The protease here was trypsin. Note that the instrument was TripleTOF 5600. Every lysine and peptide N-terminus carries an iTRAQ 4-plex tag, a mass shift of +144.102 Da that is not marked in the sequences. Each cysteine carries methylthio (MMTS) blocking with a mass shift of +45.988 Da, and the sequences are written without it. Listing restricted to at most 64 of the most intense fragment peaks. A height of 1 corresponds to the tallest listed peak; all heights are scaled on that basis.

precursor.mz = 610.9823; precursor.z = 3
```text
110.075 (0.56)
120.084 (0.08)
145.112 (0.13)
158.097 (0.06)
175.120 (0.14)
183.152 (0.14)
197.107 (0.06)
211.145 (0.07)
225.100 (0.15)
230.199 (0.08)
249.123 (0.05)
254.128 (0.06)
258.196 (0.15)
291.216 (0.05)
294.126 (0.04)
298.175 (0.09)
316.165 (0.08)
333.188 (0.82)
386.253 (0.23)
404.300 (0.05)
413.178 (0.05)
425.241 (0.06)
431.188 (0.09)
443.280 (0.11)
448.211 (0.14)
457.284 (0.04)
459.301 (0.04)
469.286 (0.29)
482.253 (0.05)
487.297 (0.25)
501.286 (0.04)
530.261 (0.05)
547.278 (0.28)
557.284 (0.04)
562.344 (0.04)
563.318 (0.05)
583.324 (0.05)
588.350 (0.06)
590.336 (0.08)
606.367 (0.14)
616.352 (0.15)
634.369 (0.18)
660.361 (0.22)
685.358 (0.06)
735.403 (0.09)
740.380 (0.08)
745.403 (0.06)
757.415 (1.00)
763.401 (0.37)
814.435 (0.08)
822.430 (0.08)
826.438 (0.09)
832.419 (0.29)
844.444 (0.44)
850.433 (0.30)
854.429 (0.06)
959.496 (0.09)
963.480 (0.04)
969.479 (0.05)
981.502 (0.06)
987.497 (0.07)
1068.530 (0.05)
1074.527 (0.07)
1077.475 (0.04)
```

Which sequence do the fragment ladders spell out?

The neutral mass of the precursor (m/z 610.9823, 3+) is 1829.925 Da.

y ladder (C-terminus first), start = water + proton (19.018):
y1 175.120: +156.102 = R
y3 333.188: +158.068 = possibly A + S, or G + T (order not shown)
y4 448.211: +115.023 = D
y5 547.278: +99.067 = V
y6 660.361: +113.083 = L/I
y7 757.415: +97.054 = P
y8 844.444: +87.029 = S
y9 981.502: +137.058 = H
y10 1068.530: +87.028 = S
The gap from the last y ion to the whole peptide (MH+) is 762.40, which corresponds to an unread stretch

Reading from the N-terminal end, the b series starts at a proton (1.007):
b1 258.196: +257.189 = L/I with the terminal +144.10
b2 386.253: +128.057 = Q
b3 487.297: +101.044 = T
b4 634.369: +147.072 = F
b5 763.401: +129.032 = E
b6 850.433: +87.032 = S
b7 987.497: +137.064 = H
b8 1074.527: +87.030 = S

Reading, N- to C-terminus: LQTFESHSPLVD<158.068>R (unresolved stretches are given as masses). I and L are not distinguished.

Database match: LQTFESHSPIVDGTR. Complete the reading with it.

158.068 = GT (calculated 158.069)
Whole peptide: calculated 1829.939 Da, measured 1829.925.

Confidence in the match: confident, 99%
Fragment assignments: y7 (757.415); y3 (333.188); y8 (844.444); b5 (763.401); b6 (850.433); b6-H2O (832.419); b3-H2O (469.286); y5 (547.278); b3 (487.297); b2 (386.253); y6 (660.361); b4 (634.369); b1 (258.196); b4-H2O (616.352); y1 (175.120); y4 (448.211); a4 (606.367); a7 (959.496); internal SPI (298.175); y8-H2O (826.438); y4-NH3 (431.188); y7-NH3 (740.380); a1 (230.199); y3-NH3 (316.165); b8 (1074.527); b7 (987.497); y9 (981.502); b5-H2O (745.403); b7-H2O (969.479); y10 (1068.530); y9-H2O++ (482.253); y5-NH3 (530.261); internal TF (249.123); y9-H2O (963.480); a3 (459.301)